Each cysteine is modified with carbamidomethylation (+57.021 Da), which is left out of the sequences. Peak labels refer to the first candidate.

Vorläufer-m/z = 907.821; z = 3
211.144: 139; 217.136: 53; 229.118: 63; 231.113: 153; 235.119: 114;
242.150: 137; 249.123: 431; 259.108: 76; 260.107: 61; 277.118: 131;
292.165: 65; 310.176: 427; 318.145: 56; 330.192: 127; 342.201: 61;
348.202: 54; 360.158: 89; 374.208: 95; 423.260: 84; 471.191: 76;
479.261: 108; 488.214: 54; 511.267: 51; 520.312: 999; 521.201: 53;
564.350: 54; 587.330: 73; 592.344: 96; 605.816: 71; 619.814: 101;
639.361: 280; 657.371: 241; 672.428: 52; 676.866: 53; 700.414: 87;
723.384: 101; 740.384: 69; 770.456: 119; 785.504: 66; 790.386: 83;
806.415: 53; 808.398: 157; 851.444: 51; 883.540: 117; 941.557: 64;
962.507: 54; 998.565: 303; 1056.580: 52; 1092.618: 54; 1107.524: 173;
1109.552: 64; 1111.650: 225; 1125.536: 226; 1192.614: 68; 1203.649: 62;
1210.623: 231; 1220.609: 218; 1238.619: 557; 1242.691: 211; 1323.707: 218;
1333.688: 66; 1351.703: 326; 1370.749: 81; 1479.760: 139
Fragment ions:
520.31 → y4
1238.62 → b10
249.12 → a2
310.18 → y2
1351.70 → b11
998.57 → y8
657.37 → y5
1210.62 → a10
1125.54 → b9
1111.65 → y9
1220.61 → b10-H2O
1323.71 → a11
1242.69 → y10
1107.52 → b9-H2O
808.40 → b6
1479.76 → b12
211.14 → int. PI
242.15 → int. IQ
277.12 → b2
770.46 → y6
883.54 → y7
235.12 → int. HP
479.26 → int. DLLH
619.81 → b10++
374.21 → int. PIY
360.16 → int. MLD
423.26 → y3
790.39 → b6-H2O
1370.75 → y11
259.11 → b2-H2O
740.38 → b12++
1333.69 → b11-H2O
292.17 → y2-H2O
229.12 → int. DL
260.11 → int. QM
342.20 → int. LDL
318.15 → int. PYG
488.21 → int. QMLD
348.20 → int. LHP
521.20 → b4-H2O
676.87 → y11-H2O++
511.27 → int. HPIY
Peptide call: EFFDLRPYGLIQMLDLLHPIYK, probability 0.99
PTMs: none
Theoretical neutral mass: 2720.4400 Da
Bond coverage: 14 of 21
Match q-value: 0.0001
Organism: Escherichia coli
Residues the ladder does not order: E1-F2, F3-R6, P7-G9, Y21-K22

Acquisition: The sample analysed here came from Escherichia coli. Proteins were proteolysed with trypsin. Data were collected with HCD fragmentation on Q Exactive.